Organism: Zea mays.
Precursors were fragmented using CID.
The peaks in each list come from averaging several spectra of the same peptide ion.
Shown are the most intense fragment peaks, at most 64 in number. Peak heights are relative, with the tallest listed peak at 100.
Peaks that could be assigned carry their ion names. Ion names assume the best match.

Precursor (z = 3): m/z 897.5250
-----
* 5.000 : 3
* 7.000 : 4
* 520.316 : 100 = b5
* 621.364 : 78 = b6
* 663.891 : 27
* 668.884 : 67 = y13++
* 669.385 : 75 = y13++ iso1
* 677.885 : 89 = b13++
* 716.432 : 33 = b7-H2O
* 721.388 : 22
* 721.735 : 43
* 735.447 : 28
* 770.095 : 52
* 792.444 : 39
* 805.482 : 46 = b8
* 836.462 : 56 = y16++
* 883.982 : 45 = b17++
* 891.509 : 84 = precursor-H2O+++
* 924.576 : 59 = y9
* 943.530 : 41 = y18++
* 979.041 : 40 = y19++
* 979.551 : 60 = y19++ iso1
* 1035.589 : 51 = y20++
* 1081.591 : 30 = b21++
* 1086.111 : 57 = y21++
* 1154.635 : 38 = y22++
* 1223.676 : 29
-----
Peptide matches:
#1 VGLLHTLATLPTHPESVPINALVAVK (90%)
Matched intensity: 81% | Backbone bonds with an ion: 9 of 25 | Order not shown by the fragments: V1-L4, T9-L10, P11-H13, P14-V17, P18-A21, L22-K26